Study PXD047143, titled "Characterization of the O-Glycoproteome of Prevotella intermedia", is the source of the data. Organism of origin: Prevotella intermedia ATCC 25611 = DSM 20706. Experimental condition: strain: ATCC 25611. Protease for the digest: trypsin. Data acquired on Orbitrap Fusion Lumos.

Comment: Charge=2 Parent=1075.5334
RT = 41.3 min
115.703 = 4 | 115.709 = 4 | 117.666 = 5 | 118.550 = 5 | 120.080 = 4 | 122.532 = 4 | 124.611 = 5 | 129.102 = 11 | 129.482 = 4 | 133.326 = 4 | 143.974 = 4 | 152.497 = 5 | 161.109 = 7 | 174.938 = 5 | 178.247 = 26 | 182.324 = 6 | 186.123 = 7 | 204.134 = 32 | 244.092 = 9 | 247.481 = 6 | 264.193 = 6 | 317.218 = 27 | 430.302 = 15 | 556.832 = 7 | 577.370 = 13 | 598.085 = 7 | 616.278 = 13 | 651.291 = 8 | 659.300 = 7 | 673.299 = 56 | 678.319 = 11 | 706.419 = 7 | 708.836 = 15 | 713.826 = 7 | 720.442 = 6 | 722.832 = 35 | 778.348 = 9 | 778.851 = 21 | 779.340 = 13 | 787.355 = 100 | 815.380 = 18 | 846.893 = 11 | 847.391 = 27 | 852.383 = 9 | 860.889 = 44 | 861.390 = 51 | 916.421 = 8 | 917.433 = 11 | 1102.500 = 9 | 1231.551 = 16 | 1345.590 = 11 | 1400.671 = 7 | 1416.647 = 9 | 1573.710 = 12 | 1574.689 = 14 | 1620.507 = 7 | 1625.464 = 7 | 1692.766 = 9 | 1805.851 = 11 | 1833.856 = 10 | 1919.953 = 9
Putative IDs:
#1 AGTRYEHTWENVEFILGK	0.99
Molecular formula: C98H144N26O29
Monoisotopic mass: 2149.0593 Da
Error: -3.3 ppm
Share of listed intensity explained: 67%
Neutral mass: 2149.052 Da
Peak identities:
* 204.134 = y(2)
* 317.218 = y(3)
* 430.302 = y(4)
* 577.370 = y(5)
* 706.419 = y(6)
* 678.319 = b(6)
* 815.380 = b(7)
* 916.421 = b(8)
* 1102.500 = b(9)
* 1231.551 = b(10)
* 616.278 = b(10)(2+)
* 1345.590 = b(11)
* 673.299 = b(11)(2+)
* 722.832 = b(12)(2+)
* 1573.710 = b(13)
* 787.355 = b(13)(2+)
* 860.889 = b(14)(2+)
* 1833.856 = b(15)
* 917.433 = b(15)(2+)
* 129.102 = y(1)-18
* 186.123 = y(2)-18
* 713.826 = b(12)-18(2+)
* 778.348 = b(13)-18(2+)
* 852.383 = b(14)-17(2+)
* 1805.851 = a(15)
* 244.092 = internal-EN
* 120.080 = F immonium
* 861.390 = b(14)(2+) 13C